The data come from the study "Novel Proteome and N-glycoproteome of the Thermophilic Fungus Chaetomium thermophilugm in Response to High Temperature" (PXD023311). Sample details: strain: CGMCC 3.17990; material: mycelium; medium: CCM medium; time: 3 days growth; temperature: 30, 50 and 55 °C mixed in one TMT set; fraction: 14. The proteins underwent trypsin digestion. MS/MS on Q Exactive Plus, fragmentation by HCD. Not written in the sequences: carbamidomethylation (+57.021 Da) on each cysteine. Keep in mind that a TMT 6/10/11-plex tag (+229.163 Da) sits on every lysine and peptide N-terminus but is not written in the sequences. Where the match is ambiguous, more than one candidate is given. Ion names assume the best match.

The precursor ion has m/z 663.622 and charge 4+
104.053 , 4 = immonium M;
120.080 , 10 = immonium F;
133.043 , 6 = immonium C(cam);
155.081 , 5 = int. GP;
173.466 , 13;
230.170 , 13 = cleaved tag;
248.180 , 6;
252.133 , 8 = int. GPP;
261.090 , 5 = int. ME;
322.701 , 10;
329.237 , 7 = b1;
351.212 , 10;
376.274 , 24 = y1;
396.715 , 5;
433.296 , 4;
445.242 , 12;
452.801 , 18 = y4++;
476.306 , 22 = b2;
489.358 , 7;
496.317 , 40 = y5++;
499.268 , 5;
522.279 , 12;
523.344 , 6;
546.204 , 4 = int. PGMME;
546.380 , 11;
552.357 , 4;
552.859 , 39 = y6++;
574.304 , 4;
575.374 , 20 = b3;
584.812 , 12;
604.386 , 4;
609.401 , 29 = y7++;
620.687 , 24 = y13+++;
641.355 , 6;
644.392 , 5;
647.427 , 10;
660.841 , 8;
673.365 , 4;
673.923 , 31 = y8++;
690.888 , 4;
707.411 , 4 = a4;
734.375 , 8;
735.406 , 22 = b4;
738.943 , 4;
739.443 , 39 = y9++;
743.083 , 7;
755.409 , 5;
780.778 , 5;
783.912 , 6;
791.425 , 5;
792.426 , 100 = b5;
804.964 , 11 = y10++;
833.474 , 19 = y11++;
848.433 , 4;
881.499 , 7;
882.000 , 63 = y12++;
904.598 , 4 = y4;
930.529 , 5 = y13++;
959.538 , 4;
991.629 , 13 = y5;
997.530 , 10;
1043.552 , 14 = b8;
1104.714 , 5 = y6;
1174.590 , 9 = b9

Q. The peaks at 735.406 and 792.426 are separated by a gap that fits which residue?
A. Peak-to-peak difference 57.020; matches glycine (G), residue mass 57.021.

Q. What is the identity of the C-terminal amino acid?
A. K (lysine).

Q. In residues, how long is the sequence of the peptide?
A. Residue count: 18.

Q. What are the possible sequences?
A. VFVCGPPGMMELISGNKK
Estimated probability: 0.99

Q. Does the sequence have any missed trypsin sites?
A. The missed-cleavage count is 1, with no cut after K17.